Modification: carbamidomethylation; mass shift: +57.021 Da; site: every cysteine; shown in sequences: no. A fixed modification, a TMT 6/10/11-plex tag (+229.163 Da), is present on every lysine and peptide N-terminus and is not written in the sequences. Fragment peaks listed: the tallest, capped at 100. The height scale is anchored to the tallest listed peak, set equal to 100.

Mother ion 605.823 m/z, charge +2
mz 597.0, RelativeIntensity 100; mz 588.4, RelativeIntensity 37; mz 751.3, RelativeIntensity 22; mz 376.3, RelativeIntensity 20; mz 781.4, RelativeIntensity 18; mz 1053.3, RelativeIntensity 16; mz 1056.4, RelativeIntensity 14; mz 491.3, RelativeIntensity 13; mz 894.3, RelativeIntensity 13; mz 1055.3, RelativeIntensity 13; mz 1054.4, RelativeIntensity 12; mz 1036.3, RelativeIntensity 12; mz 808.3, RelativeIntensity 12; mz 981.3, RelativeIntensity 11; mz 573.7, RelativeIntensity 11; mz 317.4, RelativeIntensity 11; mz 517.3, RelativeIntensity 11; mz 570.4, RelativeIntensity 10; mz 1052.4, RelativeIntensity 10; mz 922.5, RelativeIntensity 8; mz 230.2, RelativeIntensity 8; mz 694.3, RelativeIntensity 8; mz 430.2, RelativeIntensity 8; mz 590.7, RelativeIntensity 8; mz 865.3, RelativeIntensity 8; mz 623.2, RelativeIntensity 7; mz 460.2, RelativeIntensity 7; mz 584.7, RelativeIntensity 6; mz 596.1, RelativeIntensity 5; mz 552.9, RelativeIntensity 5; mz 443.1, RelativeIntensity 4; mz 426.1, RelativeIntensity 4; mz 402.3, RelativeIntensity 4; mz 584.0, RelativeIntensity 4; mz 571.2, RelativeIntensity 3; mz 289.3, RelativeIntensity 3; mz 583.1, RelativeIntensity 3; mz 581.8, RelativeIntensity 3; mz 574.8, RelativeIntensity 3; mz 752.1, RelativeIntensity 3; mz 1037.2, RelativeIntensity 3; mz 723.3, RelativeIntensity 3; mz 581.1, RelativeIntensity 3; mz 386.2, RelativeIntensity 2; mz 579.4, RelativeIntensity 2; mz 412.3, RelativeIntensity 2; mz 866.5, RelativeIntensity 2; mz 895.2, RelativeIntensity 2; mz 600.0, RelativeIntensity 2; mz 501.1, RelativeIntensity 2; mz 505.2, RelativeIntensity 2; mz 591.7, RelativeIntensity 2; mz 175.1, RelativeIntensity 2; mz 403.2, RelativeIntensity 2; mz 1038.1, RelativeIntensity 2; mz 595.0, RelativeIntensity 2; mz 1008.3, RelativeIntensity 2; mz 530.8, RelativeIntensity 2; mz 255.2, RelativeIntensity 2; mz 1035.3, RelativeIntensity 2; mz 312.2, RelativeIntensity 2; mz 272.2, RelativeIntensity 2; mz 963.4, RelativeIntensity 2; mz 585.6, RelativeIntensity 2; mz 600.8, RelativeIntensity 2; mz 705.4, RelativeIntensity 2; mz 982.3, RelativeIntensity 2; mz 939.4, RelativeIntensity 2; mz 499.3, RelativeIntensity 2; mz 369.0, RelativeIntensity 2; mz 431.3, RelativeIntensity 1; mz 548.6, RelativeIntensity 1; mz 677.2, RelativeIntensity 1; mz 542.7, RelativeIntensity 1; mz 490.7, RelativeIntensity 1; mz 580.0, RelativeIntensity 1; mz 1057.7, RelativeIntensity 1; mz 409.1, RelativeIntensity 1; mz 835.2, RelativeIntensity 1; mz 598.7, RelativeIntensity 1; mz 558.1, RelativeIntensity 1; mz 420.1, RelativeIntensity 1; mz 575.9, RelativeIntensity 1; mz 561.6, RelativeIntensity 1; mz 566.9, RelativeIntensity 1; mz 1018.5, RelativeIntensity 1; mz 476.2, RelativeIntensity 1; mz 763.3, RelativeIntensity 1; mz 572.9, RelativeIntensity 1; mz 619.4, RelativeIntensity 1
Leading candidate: SLSAYGGGNR [99%]
Mods: only the fixed ones | Chemical formula: C48[13C]4H84N15[15N]O17 | Calculated mass: 1209.6305 Da | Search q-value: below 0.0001 | Neutral mass: 1209.631 Da
Assignments: 317.4 = b1, 386.2 = y4-NH3, 402.3 = a2, 412.3 = b2-H2O, 430.2 = b2, 431.3 = b2 13C, 443.1 = y5-NH3, 460.2 = y5, 517.3 = b3, 570.4 = b4-H2O, 588.4 = b4, 597.0 = parent-H2O²⁺, 623.2 = y6, 694.3 = y7, 723.3 = a5, 751.3 = b5, 752.1 = b5 13C, 781.4 = y8, 808.3 = b6, 865.3 = b7, 866.5 = b7 13C, 894.3 = y9, 895.2 = y9 13C, 922.5 = b8, 1036.3 = b9, 1037.2 = b9 13C

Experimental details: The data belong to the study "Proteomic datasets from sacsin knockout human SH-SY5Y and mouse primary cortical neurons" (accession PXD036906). The analysed material came from Mus musculus. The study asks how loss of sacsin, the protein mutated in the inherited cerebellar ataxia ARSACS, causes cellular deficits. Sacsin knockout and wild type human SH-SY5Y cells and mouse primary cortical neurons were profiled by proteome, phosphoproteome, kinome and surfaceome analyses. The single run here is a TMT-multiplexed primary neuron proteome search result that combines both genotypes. Proteins were cut into peptides with trypsin. Fragmentation mode: CID. The fragment scans are low resolution (about ±0.5 m/z).